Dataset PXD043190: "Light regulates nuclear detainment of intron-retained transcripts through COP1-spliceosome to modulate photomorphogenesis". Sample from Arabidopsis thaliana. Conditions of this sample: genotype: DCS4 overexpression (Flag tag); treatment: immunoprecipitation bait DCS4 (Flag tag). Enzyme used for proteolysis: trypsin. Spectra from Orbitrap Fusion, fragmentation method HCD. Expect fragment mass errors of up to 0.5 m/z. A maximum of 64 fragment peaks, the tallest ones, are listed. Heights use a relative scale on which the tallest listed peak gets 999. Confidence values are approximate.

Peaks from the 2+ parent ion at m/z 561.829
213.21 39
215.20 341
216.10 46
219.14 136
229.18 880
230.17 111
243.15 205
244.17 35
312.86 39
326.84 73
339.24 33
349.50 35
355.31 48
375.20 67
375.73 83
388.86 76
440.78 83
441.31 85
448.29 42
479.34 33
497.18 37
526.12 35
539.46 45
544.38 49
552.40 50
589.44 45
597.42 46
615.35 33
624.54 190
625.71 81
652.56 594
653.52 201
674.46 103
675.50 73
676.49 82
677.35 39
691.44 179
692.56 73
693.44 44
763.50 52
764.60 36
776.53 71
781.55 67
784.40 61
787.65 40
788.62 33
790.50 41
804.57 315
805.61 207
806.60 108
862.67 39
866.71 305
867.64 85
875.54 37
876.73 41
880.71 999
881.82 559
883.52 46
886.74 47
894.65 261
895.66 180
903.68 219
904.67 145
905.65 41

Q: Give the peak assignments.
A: {"a2": 215.20, "y2": 229.18, "b2": 243.15, "y8++": 440.78, "b4": 441.31, "b5": 597.42, "b6-H2O": 676.49, "b7-H2O": 763.50, "b7": 781.55, "y8-H2O": 862.67, "y8": 880.71, "y8 M+1": 881.82, "b8": 894.65, "b8 M+1": 895.66}

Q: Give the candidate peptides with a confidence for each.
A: LEPTRPSIPI (probable, 95%)